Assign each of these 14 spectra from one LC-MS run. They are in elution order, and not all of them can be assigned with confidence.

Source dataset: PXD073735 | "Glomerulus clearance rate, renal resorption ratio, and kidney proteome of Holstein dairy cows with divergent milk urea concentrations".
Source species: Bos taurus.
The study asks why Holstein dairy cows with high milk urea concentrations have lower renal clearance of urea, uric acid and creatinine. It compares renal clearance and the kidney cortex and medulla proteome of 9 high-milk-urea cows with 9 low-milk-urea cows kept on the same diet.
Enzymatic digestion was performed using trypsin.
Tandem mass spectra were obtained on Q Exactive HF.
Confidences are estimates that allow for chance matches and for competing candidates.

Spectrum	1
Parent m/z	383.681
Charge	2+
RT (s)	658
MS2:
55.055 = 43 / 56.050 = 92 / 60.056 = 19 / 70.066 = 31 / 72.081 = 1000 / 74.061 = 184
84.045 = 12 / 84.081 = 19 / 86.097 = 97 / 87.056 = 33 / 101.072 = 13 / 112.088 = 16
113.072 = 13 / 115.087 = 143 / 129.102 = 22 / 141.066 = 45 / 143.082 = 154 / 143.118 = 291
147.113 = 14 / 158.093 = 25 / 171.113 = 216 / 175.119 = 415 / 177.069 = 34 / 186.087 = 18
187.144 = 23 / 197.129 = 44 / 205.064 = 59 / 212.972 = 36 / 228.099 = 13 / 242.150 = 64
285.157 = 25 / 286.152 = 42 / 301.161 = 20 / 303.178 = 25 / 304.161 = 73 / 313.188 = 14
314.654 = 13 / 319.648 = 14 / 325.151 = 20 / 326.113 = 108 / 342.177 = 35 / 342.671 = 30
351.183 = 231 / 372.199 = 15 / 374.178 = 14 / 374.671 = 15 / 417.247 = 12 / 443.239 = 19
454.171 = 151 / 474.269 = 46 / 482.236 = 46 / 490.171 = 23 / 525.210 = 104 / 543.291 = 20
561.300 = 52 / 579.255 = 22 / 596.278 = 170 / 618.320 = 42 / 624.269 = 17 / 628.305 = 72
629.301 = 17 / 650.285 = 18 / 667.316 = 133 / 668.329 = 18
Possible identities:
- M(+15.99)GSGIER with an M+1 precursor - 0.90
Annotation: 175.119 [y1] | 304.161 [y2] | 417.247 [y3] | 474.269 [y4] | 561.300 [y5] | 618.320 [y6] | 205.064 [b2] | 158.093 [y1-NH3] | 286.152 [y2-H2O] | 543.291 [y5-H2O] | 141.066 [b2-CH4SO] | 228.099 [b3-CH4SO] | 177.069 [a2] | 351.183 [parent-CH4SO++] | 374.178 [parent-H2O++] | 374.671 [parent-NH3++] | 84.045 [imm. E-H2O] | 86.097 [imm. L/I] | 112.088 [imm. R-NH3]

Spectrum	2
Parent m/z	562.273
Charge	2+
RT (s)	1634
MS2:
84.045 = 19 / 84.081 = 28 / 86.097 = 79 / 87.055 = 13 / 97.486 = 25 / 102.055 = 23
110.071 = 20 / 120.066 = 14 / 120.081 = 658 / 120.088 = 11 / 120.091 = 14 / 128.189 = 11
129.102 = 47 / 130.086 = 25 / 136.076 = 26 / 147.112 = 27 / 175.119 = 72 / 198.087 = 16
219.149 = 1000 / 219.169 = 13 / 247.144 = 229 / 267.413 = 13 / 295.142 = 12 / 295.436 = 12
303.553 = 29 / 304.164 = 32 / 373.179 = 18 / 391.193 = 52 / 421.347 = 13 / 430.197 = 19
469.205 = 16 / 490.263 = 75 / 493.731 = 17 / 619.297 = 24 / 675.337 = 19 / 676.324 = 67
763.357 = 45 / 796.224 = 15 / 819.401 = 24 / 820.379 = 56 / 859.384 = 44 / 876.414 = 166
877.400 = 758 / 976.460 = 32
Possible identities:
- FVGGSGQ(+0.98)VSER - 0.99
Annotation: 175.119 [y1] | 391.193 [y3] | 490.263 [y4] | 619.297 [y5] | 676.324 [y6] | 763.357 [y7] | 877.400 [y9] | 976.460 [y10] | 247.144 [b2] | 304.164 [b3] | 820.379 [b9] | 373.179 [y3-H2O] | 859.384 [y9-H2O] | 430.197 [y9-H2O++] | 219.149 [a2] | 84.045 [imm. E-H2O] | 102.055 [imm. E] | 120.081 [imm. F]

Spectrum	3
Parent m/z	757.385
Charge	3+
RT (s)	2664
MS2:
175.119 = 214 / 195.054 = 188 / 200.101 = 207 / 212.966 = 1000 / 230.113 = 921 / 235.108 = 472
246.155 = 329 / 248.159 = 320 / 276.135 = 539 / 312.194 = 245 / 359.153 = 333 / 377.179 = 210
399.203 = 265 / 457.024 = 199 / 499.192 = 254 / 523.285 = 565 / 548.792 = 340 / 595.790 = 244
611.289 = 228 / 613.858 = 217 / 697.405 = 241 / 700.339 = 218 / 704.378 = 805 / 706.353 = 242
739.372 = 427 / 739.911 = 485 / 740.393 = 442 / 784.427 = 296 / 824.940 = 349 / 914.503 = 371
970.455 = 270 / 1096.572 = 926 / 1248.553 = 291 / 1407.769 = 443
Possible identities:
- TQESC(+71.04)GIAPLTPSQSPKPEAR with an M+2 precursor - 0.99
Annotation: 175.119 [y1] | 246.155 [y2] | 697.405 [y6] | 784.427 [y7] | 1096.572 [y10] | 548.792 [y10++] | 1407.769 [y13] | 704.378 [y13++] | 739.911 [y14++] | 824.940 [y16++] | 230.113 [b2] | 359.153 [b3] | 523.285 [internal PKPEA]

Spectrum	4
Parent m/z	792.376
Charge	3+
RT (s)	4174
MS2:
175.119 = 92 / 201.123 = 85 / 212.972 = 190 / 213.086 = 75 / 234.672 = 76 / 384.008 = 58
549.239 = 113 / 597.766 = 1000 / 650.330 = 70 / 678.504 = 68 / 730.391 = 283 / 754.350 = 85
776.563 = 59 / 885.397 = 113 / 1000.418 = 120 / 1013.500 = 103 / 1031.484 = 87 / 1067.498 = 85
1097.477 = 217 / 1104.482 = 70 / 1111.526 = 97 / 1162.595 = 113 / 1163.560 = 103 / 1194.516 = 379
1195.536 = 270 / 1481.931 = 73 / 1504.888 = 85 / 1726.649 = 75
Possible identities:
- LDGNHITQTSLPPDMYEC(+71.04)LR with an M+1 precursor - 0.90
Annotation: 175.119 [y1] | 754.350 [y5] | 885.397 [y6] | 1000.418 [y7] | 1097.477 [y8] | 549.239 [y8++] | 1194.516 [y9] | 597.766 [y9++] | 650.330 [b6] | 1067.498 [b10] | 1162.595 [b11-H2O] | 1163.560 [b11-NH3] | 201.123 [a2] | 213.086 [internal PD]

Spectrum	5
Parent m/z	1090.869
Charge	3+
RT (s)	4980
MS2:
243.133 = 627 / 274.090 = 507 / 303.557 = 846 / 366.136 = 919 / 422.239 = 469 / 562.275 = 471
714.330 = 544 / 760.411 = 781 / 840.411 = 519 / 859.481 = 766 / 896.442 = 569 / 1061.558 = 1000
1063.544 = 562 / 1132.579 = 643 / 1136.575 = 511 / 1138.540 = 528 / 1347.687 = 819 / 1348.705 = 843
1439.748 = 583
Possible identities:
- EVELNELEPEKQPMNAASGAAMAVVVAGGTEK with an M+1 precursor - 0.25
- EVELNELEPEKQPMN(+0.98)AASGAAMAVVVAGGTEK - 0.25
- EVELNELEPEKQ(+0.98)PMNAASGAAMAVVVAGGTEK - 0.05
- another sequence or form - 0.45
Annotation under the best match: 562.275 [y6] | 760.411 [y8] | 859.481 [y9] | 1061.558 [y11] | 1132.579 [y12] | 1347.687 [y15] | 714.330 [b6]

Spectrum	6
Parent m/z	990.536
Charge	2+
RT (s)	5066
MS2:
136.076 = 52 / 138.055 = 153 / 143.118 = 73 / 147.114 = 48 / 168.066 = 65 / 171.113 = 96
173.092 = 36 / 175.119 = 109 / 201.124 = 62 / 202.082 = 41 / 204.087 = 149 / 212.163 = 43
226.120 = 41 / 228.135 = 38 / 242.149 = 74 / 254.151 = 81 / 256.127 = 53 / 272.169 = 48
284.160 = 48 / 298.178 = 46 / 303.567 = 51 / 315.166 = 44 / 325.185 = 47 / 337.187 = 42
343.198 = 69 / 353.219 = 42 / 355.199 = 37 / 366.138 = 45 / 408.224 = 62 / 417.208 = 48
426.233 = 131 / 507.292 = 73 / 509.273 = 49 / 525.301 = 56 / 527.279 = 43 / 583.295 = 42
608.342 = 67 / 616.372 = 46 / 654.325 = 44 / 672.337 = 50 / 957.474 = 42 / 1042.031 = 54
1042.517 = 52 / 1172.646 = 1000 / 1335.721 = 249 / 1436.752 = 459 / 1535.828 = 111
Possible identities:
- AVATTVTYPMQTVQSILR with an M+1 precursor - 0.99
Annotation: 175.119 [y1] | 616.372 [y5] | 1172.646 [y10] | 1335.721 [y11] | 1436.752 [y12] | 1535.828 [y13] | 171.113 [b2] | 242.149 [b3] | 343.198 [b4] | 325.185 [b4-H2O] | 426.233 [b5-H2O] | 525.301 [b6-H2O] | 143.118 [a2] | 173.092 [internal AT] | 201.124 [internal TV] | 228.135 [internal VQ] | 315.166 [internal VQS] | 136.076 [imm. Y]

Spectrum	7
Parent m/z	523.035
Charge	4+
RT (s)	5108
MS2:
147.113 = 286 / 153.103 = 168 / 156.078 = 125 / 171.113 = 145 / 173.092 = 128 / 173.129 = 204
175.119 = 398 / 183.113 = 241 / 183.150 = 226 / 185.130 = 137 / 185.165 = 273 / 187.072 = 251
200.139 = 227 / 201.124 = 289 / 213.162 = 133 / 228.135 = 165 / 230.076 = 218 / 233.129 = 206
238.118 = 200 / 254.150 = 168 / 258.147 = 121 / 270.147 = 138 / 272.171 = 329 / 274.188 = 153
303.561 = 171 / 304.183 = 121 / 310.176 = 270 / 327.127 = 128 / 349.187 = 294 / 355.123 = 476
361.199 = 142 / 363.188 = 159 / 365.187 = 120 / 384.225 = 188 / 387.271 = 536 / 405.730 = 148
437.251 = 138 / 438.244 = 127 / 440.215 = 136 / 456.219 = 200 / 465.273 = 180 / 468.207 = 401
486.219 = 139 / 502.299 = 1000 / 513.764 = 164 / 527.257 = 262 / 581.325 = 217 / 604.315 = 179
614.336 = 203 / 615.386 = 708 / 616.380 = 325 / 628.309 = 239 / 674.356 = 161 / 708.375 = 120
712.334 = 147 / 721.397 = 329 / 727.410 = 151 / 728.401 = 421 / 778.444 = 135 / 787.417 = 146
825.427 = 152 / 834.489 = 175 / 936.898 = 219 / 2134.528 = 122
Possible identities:
- EGADLLMVKPGTPYLDIVR with an M+2 precursor - 0.90
Annotation: 175.119 [y1] | 274.188 [y2] | 387.271 [y3] | 502.299 [y4] | 615.386 [y5] | 778.444 [y6] | 187.072 [b2] | 486.219 [b5] | 355.123 [b4-H2O] | 468.207 [b5-H2O] | 712.334 [b7-H2O] | 384.225 [internal KPGT]

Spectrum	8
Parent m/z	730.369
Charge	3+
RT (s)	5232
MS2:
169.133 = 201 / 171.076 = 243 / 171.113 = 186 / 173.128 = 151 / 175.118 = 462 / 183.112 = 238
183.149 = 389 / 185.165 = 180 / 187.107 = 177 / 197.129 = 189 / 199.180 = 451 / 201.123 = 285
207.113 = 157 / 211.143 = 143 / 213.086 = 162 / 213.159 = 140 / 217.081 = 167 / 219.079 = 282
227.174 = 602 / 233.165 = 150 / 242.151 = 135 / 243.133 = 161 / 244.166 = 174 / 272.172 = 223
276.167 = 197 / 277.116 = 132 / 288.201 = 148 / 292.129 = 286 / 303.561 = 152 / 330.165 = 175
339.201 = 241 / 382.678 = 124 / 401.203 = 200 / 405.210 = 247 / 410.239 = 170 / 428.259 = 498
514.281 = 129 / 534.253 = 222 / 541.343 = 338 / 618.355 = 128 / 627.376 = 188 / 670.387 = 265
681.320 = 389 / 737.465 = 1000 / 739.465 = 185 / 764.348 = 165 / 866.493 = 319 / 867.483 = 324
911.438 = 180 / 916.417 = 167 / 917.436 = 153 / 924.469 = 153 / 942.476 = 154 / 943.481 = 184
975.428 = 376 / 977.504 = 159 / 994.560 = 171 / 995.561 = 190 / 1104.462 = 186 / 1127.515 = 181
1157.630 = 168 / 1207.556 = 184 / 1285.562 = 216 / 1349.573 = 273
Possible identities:
- LLISEIAVSASEFM(+15.99)FEETR with an M+1 precursor - 0.99
Annotation: 175.118 [y1] | 276.167 [y2] | 405.210 [y3] | 534.253 [y4] | 681.320 [y5] | 975.428 [y7] | 1104.462 [y8] | 1349.573 [y11] | 227.174 [b2] | 1285.562 [y11-CH4SO] | 916.417 [y16-NH3++] | 199.180 [a2] | 330.165 [internal ISE] | 401.203 [internal SEIA]

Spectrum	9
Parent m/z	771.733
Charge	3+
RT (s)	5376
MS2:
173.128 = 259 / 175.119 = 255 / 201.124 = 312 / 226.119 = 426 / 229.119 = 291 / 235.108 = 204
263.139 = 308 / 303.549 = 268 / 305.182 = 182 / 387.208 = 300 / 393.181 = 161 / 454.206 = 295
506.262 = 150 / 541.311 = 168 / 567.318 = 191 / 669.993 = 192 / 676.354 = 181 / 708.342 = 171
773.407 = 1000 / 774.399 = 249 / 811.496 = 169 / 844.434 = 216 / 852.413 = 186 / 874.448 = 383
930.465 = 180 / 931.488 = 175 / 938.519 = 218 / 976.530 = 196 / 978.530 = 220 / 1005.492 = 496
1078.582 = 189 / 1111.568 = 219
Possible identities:
- LDLGFVYAVSELMTPAEVTEK with an M+1 precursor - 0.90
Annotation: 676.354 [y6] | 773.407 [y7] | 387.208 [y7++] | 874.448 [y8] | 1005.492 [y9] | 229.119 [b2] | 978.530 [b9] | 201.124 [a2]

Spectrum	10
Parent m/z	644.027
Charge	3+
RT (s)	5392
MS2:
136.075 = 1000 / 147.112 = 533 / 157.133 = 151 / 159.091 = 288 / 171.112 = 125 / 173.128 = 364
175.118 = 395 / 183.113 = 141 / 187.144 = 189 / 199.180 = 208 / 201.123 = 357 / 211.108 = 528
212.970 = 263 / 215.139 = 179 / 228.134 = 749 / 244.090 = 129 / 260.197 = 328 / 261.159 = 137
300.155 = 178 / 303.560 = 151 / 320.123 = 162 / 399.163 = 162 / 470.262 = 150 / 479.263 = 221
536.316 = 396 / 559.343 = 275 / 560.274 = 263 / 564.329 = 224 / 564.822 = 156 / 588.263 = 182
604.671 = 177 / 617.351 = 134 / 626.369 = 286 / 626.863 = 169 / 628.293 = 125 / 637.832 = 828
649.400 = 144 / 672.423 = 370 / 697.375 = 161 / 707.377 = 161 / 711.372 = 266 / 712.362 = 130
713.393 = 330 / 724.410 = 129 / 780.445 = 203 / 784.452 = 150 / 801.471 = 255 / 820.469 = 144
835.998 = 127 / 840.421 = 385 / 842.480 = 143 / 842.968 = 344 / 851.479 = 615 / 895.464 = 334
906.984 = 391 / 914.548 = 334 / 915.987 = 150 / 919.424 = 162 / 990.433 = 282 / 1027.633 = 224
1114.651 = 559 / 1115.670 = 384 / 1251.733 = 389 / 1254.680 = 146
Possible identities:
- VQSSYLHSLLEIGELLK with an M+1 precursor - 0.99
Annotation: 147.112 [y1] | 260.197 [y2] | 187.144 [y3++] | 559.343 [y5] | 672.423 [y6] | 801.471 [y7] | 914.548 [y8] | 1027.633 [y9] | 1114.651 [y10] | 1251.733 [y11] | 626.369 [y11++] | 851.479 [y15++] | 228.134 [b2] | 784.452 [y7-NH3] | 842.480 [y15-H2O++] | 842.968 [y15-NH3++] | 906.984 [y16-NH3++] | 211.108 [b2-NH3] | 171.112 [internal IG] | 173.128 [internal SL-CO] | 183.113 [internal SL-H2O] | 201.123 [internal SL] | 300.155 [internal EIG] | 136.075 [imm. Y]

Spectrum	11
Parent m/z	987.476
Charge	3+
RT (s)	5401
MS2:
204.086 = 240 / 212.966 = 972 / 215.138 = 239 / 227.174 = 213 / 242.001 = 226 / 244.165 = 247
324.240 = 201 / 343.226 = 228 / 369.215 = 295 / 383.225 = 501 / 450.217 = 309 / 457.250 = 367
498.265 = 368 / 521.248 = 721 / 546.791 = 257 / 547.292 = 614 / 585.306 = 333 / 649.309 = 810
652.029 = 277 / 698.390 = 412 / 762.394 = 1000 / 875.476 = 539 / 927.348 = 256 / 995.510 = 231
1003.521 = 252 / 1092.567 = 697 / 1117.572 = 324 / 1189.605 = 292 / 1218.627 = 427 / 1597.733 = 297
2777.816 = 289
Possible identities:
- SLLSVFEEDAGTLTDYTNQLLQAM(+15.99)QR with an M+1 precursor - 0.90
Annotation: 450.217 [y3] | 521.248 [y4] | 649.309 [y5] | 762.394 [y6] | 875.476 [y7] | 1003.521 [y8] | 1117.572 [y9] | 1218.627 [y10] | 457.250 [y4-CH4SO] | 585.306 [y5-CH4SO] | 698.390 [y6-CH4SO] | 383.225 [b4-H2O] | 215.138 [internal TL] | 227.174 [internal LL]

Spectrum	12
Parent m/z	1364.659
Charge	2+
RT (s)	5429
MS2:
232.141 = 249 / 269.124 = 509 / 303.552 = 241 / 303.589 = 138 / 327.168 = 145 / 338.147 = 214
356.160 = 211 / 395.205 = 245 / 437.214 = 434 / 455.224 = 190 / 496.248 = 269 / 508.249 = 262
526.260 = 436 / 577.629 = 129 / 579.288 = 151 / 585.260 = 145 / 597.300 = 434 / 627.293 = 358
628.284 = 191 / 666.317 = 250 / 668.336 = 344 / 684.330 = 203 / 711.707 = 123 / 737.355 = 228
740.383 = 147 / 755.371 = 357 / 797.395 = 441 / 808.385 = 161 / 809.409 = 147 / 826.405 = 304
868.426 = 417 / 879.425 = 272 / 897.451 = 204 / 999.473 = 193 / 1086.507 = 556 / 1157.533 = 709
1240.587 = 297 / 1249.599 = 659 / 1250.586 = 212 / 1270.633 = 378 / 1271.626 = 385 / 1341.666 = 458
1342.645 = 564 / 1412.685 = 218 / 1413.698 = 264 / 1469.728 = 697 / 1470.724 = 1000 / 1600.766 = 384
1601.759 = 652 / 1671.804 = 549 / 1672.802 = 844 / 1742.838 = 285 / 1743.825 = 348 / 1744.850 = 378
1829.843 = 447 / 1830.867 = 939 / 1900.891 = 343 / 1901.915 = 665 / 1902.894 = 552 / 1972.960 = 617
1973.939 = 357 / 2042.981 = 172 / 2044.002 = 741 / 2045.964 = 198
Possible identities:
- SAAPGGGSVAAASAAMGAALASMAGLMTYGR with an M+2 precursor - 0.99
Annotation: 232.141 [y2] | 395.205 [y3] | 496.248 [y4] | 627.293 [y5] | 740.383 [y6] | 797.395 [y7] | 868.426 [y8] | 999.473 [y9] | 1086.507 [y10] | 1157.533 [y11] | 1270.633 [y12] | 1341.666 [y13] | 1412.685 [y14] | 1469.728 [y15] | 1600.766 [y16] | 1671.804 [y17] | 1742.838 [y18] | 1829.843 [y19] | 1900.891 [y20] | 2042.981 [y22] | 327.168 [b4] | 585.260 [b8] | 684.330 [b9] | 755.371 [b10] | 826.405 [b11] | 897.451 [b12] | 1240.587 [y28-NH3++] | 666.317 [b9-H2O] | 737.355 [b10-H2O] | 808.385 [b11-H2O] | 879.425 [b12-H2O] | 269.124 [internal PGGG] | 455.224 [internal PGGGSV] | 1271.626 [y12 isotope] | 1413.698 [y14 isotope] | 1470.724 [y15 isotope] | 1601.759 [y16 isotope] | 1672.802 [y17 isotope]

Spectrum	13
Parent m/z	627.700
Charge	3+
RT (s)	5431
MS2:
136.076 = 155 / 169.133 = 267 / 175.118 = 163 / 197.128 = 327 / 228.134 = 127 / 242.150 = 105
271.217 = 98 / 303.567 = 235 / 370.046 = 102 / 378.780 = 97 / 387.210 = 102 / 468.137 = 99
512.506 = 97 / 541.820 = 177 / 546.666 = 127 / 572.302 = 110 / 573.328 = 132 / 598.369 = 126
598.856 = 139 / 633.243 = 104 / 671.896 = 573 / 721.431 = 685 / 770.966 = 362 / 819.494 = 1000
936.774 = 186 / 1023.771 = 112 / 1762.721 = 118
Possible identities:
- AGNPVVFLVQSIINRPR with an M+1 precursor - 0.90
Annotation: 175.118 [y1] | 541.820 [y9++] | 598.369 [y10++] | 671.896 [y11++] | 721.431 [y12++] | 770.966 [y13++] | 819.494 [y14++] | 546.666 [y14+++] | 169.133 [internal PV-CO] | 197.128 [internal PV] | 228.134 [internal VQ]

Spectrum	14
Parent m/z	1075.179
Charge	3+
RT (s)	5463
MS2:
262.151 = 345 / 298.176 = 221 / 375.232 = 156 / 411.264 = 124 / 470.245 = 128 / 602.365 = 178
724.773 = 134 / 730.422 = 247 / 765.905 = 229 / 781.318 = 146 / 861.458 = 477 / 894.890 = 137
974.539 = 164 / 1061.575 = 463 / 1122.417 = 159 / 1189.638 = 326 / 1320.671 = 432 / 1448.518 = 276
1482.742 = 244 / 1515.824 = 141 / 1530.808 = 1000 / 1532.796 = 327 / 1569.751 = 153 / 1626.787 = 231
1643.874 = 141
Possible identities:
- AMEGLGM(+15.99)DEGDGEGTILPIMQSIMQNLLSR with an M+1 precursor - 0.45
- AM(+15.99)EGLGMDEGDGEGTILPIMQSIMQNLLSR with an M+1 precursor - 0.45
Annotation under the best match: 262.151 [y2] | 375.232 [y3] | 602.365 [y5] | 730.422 [y6] | 861.458 [y7] | 974.539 [y8] | 1061.575 [y9] | 1189.638 [y10] | 1320.671 [y11] | 1530.808 [y13] | 765.905 [y13++] | 1643.874 [y14] | 1122.417 [b11] | 1448.518 [b15-H2O] | 470.245 [internal PIMQ]